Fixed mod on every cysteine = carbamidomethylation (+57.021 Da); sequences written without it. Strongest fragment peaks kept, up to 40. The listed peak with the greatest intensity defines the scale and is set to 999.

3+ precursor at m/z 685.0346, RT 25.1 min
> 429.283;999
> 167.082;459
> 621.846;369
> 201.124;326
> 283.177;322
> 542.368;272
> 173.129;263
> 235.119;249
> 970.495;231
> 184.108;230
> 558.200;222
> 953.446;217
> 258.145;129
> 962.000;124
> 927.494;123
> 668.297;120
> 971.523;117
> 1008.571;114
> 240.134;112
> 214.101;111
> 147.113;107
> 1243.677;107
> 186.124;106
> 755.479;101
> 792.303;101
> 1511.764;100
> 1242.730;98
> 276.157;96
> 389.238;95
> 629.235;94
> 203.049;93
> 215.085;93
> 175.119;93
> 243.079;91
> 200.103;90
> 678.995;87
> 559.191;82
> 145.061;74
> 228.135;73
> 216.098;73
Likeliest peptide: ISVTNEHSESTLNVLPGKK
Match probability: 0.90
Competing matches: none in contention
Mods: none; Formula: C88H149N25O31; Theoretical neutral mass: 2052.0851 Da; Bond coverage: 5 of 18; Order taken from the database: I1-S2, V3-L12, N13-V14, P16-K18
Identified fragments: y1 (147.11); y4 (429.28); y5 (542.37); y7 (755.48); b2 (201.12); y18-NH3(2+) (962.00); a2 (173.13); int. PGK (283.18)

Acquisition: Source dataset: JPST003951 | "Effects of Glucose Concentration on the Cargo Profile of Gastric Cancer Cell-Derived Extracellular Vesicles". The biological source of the sample is Mus musculus. EVs isolated from conditioned media of GAN-KP cells; proteins analysed by LC-MS/MS on a Q Exactive and searched against SwissProt Mus musculus. Experimental condition: strain: GAN-KP gastric cancer cells; material: extracellular vesicles from conditioned medium. Peptides were generated by digestion with trypsin. Spectra from Q Exactive.